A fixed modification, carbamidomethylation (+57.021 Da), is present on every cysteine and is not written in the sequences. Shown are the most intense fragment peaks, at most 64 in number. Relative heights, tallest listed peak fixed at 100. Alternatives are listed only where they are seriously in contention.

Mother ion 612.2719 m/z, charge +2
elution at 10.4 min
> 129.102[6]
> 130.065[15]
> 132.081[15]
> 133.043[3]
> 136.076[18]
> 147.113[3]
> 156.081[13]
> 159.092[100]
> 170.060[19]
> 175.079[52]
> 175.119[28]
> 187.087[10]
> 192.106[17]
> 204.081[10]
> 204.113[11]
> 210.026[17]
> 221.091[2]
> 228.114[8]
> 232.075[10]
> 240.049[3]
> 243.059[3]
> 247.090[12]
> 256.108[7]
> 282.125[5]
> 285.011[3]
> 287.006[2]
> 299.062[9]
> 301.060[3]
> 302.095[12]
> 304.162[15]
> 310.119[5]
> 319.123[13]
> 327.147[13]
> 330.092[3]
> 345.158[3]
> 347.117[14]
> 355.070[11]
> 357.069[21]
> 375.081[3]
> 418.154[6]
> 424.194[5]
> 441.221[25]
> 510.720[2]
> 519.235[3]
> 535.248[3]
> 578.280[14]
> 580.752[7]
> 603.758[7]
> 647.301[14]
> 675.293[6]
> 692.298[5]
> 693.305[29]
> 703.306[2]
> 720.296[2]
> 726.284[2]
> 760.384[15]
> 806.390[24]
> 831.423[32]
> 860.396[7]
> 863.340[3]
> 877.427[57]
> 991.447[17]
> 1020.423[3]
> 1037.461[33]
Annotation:
175.119: y1 +R
304.162: y2 +E
441.221: y3 +H
578.280: y4 +H
693.305: y5 +S[+27.9949]
806.390: y6 +L
877.427: y7 +A
1037.461: y8 +C
519.235: y8(2+)
347.117: b2 +WC
418.154: b3 +A
424.194: y3-NH3
675.293: y5-H2O
860.396: y7-NH3
1020.423: y8-NH3
510.720: y8-NH3(2+)
319.123: a2
603.758: precursor-NH3(2+)
204.081: int CA-CO
232.075: int CA
345.158: int CAL
133.043: Imm-C(cam)
159.092: Imm-W
Proposed peptides:
1. WCALS[+27.9949]HHER (prob. 90%)
Mods: formylation on S5
Precursor mass error: -0.8 ppm
Intensity explained: 49%
Bond coverage: 8 of 8
Taxon: Homo sapiens
Precursor neutral mass: 1222.529 Da
Order not fixed by the main ion series: none

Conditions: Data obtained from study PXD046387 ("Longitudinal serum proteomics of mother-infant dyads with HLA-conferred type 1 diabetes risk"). In terms of species, the sample is from Homo sapiens. The peptides come from proteins digested with trypsin. Peptides were fragmented with HCD and the spectra were recorded on Q Exactive HF.